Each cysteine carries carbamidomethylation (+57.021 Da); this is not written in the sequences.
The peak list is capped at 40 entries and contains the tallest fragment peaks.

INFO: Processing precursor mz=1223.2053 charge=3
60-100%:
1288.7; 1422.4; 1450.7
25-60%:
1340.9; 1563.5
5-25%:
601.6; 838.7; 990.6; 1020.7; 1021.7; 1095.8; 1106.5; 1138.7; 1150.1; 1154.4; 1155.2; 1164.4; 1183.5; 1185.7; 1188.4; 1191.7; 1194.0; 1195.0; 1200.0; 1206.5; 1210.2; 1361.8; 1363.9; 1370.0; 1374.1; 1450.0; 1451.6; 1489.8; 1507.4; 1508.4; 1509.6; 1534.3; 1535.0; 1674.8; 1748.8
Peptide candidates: no confident match
Neutral mass: 3666.594 Da

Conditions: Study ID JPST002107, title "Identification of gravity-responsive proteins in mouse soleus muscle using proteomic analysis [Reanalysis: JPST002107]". The sample originates from Mus musculus. Sample details: strain: C57BL/6J; material: soleus muscle; treatment: hypergravity. Proteolytic enzyme: trypsin. These spectra were measured on LTQ Orbitrap Elite. The fragment scans are low resolution (about ±0.5 m/z).